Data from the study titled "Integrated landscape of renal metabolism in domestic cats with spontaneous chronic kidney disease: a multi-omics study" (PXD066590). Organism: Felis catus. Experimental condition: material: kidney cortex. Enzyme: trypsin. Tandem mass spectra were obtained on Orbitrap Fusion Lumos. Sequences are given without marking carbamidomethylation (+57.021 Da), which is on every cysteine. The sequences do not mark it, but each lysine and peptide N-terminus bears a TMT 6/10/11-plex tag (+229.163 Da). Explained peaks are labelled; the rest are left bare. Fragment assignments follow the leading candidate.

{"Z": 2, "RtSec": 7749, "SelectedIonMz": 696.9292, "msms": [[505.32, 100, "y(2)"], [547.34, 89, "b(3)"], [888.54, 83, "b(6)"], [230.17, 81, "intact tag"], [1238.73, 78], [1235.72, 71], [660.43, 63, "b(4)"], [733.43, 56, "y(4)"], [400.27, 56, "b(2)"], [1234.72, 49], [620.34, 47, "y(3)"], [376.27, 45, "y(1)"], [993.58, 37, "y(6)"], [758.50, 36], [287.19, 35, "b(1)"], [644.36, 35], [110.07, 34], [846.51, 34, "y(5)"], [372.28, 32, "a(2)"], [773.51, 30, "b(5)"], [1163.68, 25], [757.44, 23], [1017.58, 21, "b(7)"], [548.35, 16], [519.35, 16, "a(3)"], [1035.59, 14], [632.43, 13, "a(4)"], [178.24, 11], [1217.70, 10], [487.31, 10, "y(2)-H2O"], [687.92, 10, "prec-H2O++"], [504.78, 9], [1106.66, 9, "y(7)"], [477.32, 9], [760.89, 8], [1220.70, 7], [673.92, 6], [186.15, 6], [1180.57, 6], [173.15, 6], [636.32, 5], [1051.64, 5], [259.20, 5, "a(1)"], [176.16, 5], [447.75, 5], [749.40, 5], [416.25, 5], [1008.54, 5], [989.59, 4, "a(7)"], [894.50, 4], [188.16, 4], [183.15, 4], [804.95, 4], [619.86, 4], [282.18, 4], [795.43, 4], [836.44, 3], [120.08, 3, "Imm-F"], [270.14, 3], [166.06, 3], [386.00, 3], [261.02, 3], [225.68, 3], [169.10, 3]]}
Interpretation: GLFIIDEK
Match confidence: very strong, 99%
Could also be: -
Calculated mass: 1391.8430 Da; Error: +0.6 ppm; Share of listed intensity explained: 62%; Cleavages seen: 7 of 7; From protein: Peroxiredoxin-1 (PRDX1, A0ABI8A017); Order not fixed by the main ion series: none
Another precursor seems to contribute: WIDIHNPATNEVIGHVPLATK, charge 4, m/z 696.65; its peaks: 477.32 = y(2); 644.36 = b(3); 757.44 = b(4); 758.50 = y(5); 894.50 = b(5); 1008.54 = b(6)